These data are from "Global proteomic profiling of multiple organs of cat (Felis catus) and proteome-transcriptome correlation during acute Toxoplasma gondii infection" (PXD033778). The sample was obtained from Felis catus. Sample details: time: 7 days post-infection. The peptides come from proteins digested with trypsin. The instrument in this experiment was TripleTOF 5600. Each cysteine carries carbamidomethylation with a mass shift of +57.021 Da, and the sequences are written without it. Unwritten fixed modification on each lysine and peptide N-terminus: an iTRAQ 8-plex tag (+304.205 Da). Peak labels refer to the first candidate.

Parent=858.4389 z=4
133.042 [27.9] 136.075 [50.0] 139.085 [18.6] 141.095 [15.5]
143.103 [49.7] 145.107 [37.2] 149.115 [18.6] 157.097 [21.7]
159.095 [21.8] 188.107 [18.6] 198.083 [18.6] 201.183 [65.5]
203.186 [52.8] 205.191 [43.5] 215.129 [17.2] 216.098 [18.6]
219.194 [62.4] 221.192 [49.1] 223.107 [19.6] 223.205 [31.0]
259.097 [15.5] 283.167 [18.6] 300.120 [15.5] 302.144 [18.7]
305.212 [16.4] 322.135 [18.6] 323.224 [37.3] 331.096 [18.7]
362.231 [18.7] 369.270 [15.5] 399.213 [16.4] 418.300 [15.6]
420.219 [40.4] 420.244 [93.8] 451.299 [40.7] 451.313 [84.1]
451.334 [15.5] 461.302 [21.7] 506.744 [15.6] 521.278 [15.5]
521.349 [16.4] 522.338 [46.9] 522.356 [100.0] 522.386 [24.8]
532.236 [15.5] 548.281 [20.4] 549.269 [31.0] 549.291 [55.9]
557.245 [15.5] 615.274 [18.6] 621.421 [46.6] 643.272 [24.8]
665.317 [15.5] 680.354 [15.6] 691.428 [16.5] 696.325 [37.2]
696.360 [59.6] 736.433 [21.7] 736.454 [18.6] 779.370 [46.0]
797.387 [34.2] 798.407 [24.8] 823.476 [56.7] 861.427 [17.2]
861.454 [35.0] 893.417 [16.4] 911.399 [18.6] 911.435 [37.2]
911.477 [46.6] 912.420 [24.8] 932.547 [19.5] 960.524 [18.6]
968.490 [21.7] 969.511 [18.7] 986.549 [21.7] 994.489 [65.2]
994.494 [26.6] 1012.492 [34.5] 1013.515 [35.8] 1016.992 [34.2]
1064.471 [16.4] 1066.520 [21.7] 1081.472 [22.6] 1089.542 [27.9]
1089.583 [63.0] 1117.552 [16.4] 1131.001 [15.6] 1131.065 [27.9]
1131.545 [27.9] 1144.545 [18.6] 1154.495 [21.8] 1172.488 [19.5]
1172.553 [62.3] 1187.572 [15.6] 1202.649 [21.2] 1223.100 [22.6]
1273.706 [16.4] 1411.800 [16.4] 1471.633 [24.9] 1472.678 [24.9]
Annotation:
y1 451.313
y2 522.356
y3 621.421
y4 736.454
y5 823.476
y6 986.549
b1 420.244
b2 549.291
b3 696.360
b4 797.387
b5 911.435
b6 1012.492
b10 1471.633
b12++ 1016.992
b13++ 1066.520
b14++ 1131.065
b15++ 1187.572
b16++ 1223.100
y6-NH3 969.511
b5-H2O 893.417
b6-H2O 994.489
b7-H2O 1154.495
a2 521.278
internal PSD 300.120
imm. C(cam) 133.042
imm. Y 136.075
whole tag 305.212
Likeliest peptide: DEFTNTCPSDKEVEIAYSDVAK (very strong, 99%)
Elemental formula: C128[13C]21H236N35[15N]3O51S | Calculated mass: 3429.7378 Da | Precursor mass error: -3.3 ppm | Matched intensity: 35% | Backbone bonds with an ion: 17 of 21 | Measured neutral mass: 3429.726 Da | Residues the ladder does not order: C7-D10, K11-E12